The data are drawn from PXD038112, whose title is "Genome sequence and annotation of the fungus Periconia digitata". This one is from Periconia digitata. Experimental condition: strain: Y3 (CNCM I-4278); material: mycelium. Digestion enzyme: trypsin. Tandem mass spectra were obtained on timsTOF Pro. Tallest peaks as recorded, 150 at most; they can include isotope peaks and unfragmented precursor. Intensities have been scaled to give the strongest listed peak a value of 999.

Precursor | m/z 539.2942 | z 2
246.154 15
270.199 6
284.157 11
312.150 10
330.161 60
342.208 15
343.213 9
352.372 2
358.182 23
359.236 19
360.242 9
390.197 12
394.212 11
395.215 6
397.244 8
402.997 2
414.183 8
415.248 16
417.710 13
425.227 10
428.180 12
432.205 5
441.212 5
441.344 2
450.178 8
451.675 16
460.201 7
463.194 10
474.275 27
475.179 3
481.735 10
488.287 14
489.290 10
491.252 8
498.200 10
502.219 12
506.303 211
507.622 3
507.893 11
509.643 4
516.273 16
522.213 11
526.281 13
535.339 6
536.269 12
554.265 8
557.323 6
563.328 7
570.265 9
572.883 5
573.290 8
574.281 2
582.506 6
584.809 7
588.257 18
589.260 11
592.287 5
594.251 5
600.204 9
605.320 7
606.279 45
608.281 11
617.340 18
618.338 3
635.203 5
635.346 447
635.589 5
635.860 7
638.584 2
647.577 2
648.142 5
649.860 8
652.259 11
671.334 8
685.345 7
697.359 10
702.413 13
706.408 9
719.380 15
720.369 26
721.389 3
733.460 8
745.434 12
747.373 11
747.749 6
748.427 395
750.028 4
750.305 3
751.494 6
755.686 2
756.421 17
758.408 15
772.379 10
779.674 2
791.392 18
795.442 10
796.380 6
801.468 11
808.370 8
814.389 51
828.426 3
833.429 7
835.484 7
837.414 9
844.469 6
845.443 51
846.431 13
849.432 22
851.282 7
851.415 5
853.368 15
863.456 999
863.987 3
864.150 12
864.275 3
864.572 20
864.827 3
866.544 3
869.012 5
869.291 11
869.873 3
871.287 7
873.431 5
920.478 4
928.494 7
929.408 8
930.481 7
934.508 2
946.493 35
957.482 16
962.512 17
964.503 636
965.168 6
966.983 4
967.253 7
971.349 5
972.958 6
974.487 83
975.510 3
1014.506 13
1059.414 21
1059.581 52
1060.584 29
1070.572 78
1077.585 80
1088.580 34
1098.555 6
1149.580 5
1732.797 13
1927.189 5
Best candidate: LTDLEFLAR, probability 99%
Modified residues: none | Formula: C49H80N12O15 | Mass error: -11.8 ppm | Bonds covered: 7 of 8 | Protein: Mitochondrial escape protein 2 (PDIGIT_LOCUS4189, A0A9W4UA21) | Protein's organism: Periconia digitata | Neutral mass: 1076.574 Da
Peak annotations: 246.15 [y2] | 312.15 [b3-H2O] | 330.16 [b3] | 342.21 [y3-NH3] | 359.24 [y3] | 360.24 [y3 isotope] | 390.20 [int(LEF)] | 506.30 [y4] | 617.34 [y5-H2O] | 618.34 [y5-H2O isotope] | 635.35 [y5] | 748.43 [y6] | 845.44 [y7-H2O] | 846.43 [y7-NH3] | 863.46 [y7] | 946.49 [y8-H2O] | 964.50 [y8] | 1077.59 [p]